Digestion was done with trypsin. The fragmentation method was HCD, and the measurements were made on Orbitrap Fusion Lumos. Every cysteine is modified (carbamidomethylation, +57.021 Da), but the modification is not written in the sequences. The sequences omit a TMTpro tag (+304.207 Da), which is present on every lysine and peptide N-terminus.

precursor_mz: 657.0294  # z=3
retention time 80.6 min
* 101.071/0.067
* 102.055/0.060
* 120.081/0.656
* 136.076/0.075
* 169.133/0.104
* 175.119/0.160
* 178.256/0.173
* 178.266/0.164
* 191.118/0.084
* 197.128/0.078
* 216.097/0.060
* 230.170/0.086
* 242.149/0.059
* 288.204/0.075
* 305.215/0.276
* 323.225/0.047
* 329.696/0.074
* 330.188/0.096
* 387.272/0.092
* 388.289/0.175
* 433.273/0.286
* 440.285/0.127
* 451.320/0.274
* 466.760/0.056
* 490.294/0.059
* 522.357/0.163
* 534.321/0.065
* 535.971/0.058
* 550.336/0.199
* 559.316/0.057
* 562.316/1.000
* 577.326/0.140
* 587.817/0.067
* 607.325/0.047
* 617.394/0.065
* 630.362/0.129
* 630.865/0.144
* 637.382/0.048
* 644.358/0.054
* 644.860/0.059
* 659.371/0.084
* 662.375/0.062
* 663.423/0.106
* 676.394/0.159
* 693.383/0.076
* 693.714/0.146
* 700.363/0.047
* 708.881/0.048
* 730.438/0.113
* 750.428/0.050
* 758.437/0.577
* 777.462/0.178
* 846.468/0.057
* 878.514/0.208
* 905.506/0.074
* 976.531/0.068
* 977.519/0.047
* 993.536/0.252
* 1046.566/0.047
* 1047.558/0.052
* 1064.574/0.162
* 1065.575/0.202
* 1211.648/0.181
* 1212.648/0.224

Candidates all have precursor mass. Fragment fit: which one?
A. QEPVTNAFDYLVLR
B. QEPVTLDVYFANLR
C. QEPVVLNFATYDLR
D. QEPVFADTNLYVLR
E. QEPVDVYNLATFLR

D, which is QEPVFADTNLYVLR.

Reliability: 99%
Assigned peaks:
- Imm-Q, 101.071
- Imm-E, 102.055
- Imm-F, 120.081
- Imm-Y, 136.076
- internal PV-CO, 169.133
- y1, 175.119
- internal PV, 197.128
- internal TN, 216.097
- y2, 288.204
- tag ion, 305.215
- y3, 387.272
- b1, 433.273
- a2, 534.321
- y4, 550.336
- b2, 562.316
- b3, 659.371
- y5, 663.423
- a4, 730.438
- b4, 758.437
- y6, 777.462
- y7, 878.514
- b5, 905.506
- y8, 993.536
- y9-H2O, 1046.566
- y9, 1064.574
- y9+i, 1065.575
- y10, 1211.648
- y10+i, 1212.648